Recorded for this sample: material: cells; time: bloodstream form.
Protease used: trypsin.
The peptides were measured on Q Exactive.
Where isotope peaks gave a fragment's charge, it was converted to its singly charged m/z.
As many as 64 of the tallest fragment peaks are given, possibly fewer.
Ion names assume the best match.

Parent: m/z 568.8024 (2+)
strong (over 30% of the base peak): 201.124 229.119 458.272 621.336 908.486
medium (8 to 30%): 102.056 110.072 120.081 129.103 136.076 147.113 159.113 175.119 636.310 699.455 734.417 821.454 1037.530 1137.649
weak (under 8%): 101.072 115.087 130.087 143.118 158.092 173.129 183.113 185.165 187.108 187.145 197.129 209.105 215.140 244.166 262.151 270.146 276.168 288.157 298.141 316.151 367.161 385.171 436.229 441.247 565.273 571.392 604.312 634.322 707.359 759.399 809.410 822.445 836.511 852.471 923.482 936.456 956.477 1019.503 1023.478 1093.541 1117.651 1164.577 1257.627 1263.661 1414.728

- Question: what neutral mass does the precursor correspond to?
  1135.590 Da, obtained as 2 × (m/z − 1.00728).

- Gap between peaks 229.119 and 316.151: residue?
  They sit 87.032 apart, and that matches serine (S) (residue mass 87.032).

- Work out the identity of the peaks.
  y(8) 908.49, a(2) 201.12, y(5) 621.34, y(4) 458.27, b(2) 229.12, y(1) 175.12, y(6) 734.42, imm Y 136.08, y(7) 821.45, imm E 102.06, y(9) 1037.53, int(VS-CO) 159.11, y(4)-NH3 441.25, b(4)-H2O 385.17, int(PV) 197.13, a(3) 288.16, b(3) 316.15, y(5)-NH3 604.31, y(1)-NH3 158.09, int(VS) 187.11, b(3)-H2O 298.14, y(2) 262.15

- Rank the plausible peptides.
  VESSIYPVSR (0.99)

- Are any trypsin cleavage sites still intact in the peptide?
  Missed sites: 0.

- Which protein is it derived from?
  DAGKc domain-containing protein (Tb07.27M11.420, Q57WS6), residues 127 to 136.

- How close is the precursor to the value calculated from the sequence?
  The deviation from the calculated m/z of 568.8009 is +2.6 ppm.